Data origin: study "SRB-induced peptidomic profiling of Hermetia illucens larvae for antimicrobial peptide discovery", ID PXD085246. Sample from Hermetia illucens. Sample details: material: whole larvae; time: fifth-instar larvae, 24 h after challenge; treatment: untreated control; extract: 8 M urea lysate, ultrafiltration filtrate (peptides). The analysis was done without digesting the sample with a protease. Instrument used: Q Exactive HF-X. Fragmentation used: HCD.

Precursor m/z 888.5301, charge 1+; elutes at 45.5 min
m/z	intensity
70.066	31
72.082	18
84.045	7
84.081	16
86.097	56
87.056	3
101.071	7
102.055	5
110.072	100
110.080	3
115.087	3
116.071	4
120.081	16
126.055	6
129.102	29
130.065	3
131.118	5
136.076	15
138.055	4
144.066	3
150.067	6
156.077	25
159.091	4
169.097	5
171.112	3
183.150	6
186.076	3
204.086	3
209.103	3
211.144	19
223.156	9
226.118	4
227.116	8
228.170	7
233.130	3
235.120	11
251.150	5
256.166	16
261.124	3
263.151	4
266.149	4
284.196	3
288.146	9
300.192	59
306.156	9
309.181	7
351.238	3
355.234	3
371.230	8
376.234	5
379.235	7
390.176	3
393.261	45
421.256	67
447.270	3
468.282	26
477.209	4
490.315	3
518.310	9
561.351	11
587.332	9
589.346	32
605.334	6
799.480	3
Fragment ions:
| m/z | ion |
|---|---|
| 70.066 | immonium P |
| 86.097 | immonium L/I |
| 110.072 | immonium H |
| 169.097 | PA internal |
| 171.112 | b2 |
| 183.150 | PL-CO internal |
| 211.144 | PL internal |
| 223.156 | LH-CO internal |
| 235.120 | HP internal |
| 251.150 | LH internal |
| 266.149 | PAP internal |
| 284.196 | b3 |
| 300.192 | y3 |
| 306.156 | HPA internal |
| 371.230 | y4 |
| 379.235 | PAPL internal |
| 393.261 | a4 |
| 421.256 | b4 |
| 468.282 | y5 |
| 490.315 | a5 |
| 518.310 | b5 |
| 561.351 | a6 |
| 589.346 | b6 |
| 605.334 | y6 |
| 799.480 | b8 |
Sequence: GLLHPAPLA
Match probability: 99%
Other candidates: none found
Molecular formula: C42H69N11O10
Monoisotopic mass: 887.5229 Da
Intensity explained: 66%
Bond coverage: 6 of 8
Protein: Larval cuticle protein A2B (HERILL_LOCUS6310, A0A7R8YT67)
Position in protein: 41-49
Order taken from the database: G1-L2, P7-L8
Likely also present: AAIVKTSYASPIVSYAH (2+, m/z 889.48): y1 156.077, y2 227.116, b3 256.166, b4 355.234, y3 390.176, y4 477.209